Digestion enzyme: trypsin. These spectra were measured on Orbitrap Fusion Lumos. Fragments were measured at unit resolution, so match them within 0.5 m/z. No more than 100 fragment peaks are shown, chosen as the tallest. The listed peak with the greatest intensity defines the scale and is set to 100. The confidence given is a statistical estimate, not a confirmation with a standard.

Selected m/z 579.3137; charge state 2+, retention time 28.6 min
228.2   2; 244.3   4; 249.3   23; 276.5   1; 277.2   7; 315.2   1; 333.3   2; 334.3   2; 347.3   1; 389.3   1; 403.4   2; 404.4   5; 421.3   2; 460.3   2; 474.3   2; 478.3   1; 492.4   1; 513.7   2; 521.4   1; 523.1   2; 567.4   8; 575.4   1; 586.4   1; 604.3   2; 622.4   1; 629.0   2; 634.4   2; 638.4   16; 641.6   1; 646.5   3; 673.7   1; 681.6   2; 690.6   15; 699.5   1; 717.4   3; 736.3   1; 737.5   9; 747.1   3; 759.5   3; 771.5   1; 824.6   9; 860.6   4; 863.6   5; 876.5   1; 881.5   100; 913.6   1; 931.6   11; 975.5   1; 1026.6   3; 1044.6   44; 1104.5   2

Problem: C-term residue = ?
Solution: Lysine (K).

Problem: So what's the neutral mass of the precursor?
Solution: 1156.613 Da, i.e. (m/z − 1.00728) × 2.

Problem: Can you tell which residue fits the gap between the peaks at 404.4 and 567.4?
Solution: The step is 163.0; tyrosine (Y) has residue mass 163.1 and matches it.

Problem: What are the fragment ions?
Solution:
* 347.3 = y3
* 404.4 = y4
* 567.4 = y5
* 638.4 = y6
* 737.5 = y7
* 824.6 = y8
* 881.5 = y9
* 1044.6 = y10
* 277.2 = b2
* 863.6 = y9-H2O
* 1026.6 = y10-H2O
* 403.4 = b4-H2O
* 249.3 = a2

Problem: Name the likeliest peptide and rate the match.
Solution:
#1 IYGSVAYGSIK (very strong, 99%)

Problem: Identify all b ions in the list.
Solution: b2.